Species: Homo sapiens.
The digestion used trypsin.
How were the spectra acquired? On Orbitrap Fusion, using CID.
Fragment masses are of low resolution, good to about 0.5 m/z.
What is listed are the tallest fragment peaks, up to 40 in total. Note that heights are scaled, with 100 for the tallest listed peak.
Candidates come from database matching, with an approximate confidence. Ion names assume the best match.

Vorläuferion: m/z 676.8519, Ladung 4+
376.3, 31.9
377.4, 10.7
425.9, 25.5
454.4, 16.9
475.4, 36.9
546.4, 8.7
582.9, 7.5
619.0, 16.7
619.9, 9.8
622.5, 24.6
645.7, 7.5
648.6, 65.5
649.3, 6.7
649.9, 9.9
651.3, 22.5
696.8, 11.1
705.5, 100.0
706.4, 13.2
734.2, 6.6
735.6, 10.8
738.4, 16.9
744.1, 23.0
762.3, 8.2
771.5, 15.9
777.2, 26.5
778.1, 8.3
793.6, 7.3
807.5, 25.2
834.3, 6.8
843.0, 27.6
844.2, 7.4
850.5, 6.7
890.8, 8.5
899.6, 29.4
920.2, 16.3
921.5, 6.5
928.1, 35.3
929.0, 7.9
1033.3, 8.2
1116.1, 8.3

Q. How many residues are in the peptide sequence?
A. 20 residues in total.

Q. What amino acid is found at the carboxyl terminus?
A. K (lysine).

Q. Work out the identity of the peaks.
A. 376.3 y1, 475.4 y2, 622.5 y3, 850.5 y5, 425.9 y5(2+), 454.4 y6(2+), 546.4 y8(2+), 648.6 y10(2+), 762.3 y12(2+), 734.2 b11(2+), 807.5 b12(2+), 843.0 b13(2+), 899.6 b14(2+), 928.1 b15(2+), 735.6 y4-H2O, 921.5 b6-H2O, 1033.3 b17-H2O(2+)

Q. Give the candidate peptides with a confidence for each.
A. (tmt)-FC(cam)VSDTENNLGFALGPMFVK(tmt), 99%